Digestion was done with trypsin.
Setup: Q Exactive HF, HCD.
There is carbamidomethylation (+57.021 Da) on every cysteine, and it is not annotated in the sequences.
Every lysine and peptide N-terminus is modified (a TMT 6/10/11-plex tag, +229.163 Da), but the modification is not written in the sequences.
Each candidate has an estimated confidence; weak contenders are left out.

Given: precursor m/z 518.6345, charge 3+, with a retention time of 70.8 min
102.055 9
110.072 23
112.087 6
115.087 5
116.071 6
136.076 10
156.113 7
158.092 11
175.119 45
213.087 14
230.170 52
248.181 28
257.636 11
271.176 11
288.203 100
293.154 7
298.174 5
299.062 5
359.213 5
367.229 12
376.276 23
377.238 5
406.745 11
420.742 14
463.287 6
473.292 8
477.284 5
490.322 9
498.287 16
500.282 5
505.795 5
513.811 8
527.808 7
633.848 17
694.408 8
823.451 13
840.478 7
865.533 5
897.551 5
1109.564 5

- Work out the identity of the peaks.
  y1 +R (175.119); y2 +L (288.203); y4 +PD (500.282); b1 +E (359.213); b5 (840.478); b5^2+ (420.742); b6^2+ +L (477.284); b7^2+ +T (527.808); b9^2+ +PD (633.848); y1-NH3 (158.092); y2-NH3 (271.176); b2-NH3 (498.287); b3-NH3^2+ (298.174); b4-NH3 (694.408); b5-NH3 (823.451); internal-PD (213.087); imm(E) (102.055); imm(R-NH3) (112.087); intact tag (230.170)

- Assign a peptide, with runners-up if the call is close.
  ERPVELTPDLR, high

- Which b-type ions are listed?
  b1, b5, b6, b7 and b9.

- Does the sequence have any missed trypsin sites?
  None.

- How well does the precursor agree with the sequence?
  Since the calculated m/z is 518.6331, the error works out to +2.6 ppm.

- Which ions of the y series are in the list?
  y1, y2 and y4.